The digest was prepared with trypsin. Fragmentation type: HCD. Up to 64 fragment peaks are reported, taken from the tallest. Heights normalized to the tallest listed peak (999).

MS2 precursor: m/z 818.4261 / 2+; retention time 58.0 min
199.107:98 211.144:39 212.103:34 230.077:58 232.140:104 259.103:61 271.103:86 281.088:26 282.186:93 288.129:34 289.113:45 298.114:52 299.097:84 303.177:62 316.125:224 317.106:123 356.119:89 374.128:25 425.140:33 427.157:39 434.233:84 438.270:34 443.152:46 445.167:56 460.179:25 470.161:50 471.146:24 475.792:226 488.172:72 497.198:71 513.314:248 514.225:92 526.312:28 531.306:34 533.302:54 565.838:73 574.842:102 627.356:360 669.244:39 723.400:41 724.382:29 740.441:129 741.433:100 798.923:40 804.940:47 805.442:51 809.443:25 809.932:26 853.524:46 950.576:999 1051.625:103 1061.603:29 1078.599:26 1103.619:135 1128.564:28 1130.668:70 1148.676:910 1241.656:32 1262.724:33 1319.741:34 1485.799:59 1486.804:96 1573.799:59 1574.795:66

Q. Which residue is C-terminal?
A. Arginine (R).

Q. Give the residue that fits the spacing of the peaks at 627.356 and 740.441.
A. The residue mass of leucine or isoleucine (L/I) is 113.084, which matches the gap of 113.085.

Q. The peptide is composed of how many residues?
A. 16 residues.

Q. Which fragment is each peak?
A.
232.140	y2
303.177	y3
513.314	y5
627.356	y6
740.441	y7
853.524	y8
950.576	y9
475.792	y9(2+)
1051.625	y10
526.312	y10(2+)
1148.676	y11
574.842	y11(2+)
1262.724	y12
1319.741	y13
230.077	b2
317.106	b3
374.128	b4
488.172	b5
1130.668	y11-H2O
565.838	y11-H2O(2+)
723.400	y15-H2O(2+)
299.097	b3-H2O
356.119	b4-H2O
470.161	b5-H2O
471.146	b5-NH3
669.244	b7-NH3
289.113	a3
460.179	a5
199.107	int. PT
211.144	int. PL
212.103	int. NP
259.103	int. SGN
316.125	int. GSGN
438.270	int. PLIN

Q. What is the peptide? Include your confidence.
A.
1) [Carbamyl]-EGSGNPTPLINPLAGR | near certain

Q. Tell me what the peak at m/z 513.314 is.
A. The ion y5 accounts for m/z 513.314: the last 5 residues (PLAGR), charge 1+.

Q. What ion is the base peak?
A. That peak, m/z 950.576, is y9: the last 9 residues (PLINPLAGR), charge 1+.

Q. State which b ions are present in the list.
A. b2, b3, b4 and b5.

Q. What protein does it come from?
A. CCR4-NOT transcription complex subunit 2 (CNOT2, Q9NZN8), residues 240 to 255.